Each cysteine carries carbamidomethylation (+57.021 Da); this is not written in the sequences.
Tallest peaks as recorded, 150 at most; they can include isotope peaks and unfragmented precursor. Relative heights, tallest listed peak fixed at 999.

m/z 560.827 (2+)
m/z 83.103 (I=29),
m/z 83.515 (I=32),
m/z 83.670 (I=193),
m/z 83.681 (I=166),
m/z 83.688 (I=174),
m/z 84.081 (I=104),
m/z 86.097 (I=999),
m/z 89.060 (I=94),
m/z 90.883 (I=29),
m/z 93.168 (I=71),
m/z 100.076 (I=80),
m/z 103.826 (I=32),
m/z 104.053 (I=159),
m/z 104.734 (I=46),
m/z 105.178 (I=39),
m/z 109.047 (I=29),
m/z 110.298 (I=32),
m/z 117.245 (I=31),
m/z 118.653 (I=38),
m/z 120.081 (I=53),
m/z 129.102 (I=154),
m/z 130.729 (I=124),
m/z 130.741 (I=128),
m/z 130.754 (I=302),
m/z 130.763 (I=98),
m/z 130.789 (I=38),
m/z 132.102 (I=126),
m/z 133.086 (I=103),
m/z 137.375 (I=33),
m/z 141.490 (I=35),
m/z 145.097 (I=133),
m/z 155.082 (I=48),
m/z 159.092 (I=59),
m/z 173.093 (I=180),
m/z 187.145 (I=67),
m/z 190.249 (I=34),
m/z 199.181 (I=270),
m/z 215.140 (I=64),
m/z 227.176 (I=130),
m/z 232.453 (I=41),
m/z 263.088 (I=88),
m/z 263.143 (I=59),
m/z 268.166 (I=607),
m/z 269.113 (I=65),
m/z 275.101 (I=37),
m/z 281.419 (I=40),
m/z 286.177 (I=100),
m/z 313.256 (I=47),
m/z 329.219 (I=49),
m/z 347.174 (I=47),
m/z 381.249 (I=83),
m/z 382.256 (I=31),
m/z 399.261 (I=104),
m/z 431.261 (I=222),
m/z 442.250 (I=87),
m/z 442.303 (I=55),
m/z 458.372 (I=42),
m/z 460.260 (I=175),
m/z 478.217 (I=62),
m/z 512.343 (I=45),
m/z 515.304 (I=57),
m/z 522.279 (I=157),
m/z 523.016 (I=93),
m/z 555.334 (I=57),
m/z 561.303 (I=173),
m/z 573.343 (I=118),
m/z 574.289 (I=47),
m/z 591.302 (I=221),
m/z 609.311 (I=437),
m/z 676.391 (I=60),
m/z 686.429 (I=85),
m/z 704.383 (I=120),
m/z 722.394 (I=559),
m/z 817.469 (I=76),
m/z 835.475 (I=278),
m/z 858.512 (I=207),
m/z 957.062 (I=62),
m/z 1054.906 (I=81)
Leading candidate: ATIILSKMML (confidence 99%)
Modifications: none; Calculated mass: 1119.6396 Da; Matched intensity: 61%; Bond coverage: 7 of 9; From protein: Microsomal glutathione S-transferase 1 (MGST1, P10620); Species: Homo sapiens; Precursor neutral mass: 1119.639 Da; Order taken from the database: A1-T2, K7-M8
Explained peaks:
84.081 imm(K-NH3)
86.097 imm(L/I)
104.053 imm(M)
132.102 y1
145.097 a2
155.082 b2-H2O
173.093 b2
187.145 internal-TI-CO
199.181 internal-II-CO
215.140 internal-TI
227.176 internal-II
263.088 internal-MM
263.143 y2
268.166 b3-H2O
286.177 b3
329.219 internal-LSK
347.174 internal-SKM
381.249 b4-H2O
382.256 b4-H2O M+1
399.261 b4
442.303 internal-ILSK
460.260 internal-LSKM
478.217 internal-SKMM
512.343 b5
522.279 y4
591.302 y5-H2O
609.311 y5
704.383 y6-H2O
722.394 y6
817.469 y7-H2O
835.475 y7
858.512 b8

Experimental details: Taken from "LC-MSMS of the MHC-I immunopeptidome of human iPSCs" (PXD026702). Sampled organism(s): Homo sapiens. No protease digestion was performed before the peptides were measured. Spectra were acquired on Q Exactive HF.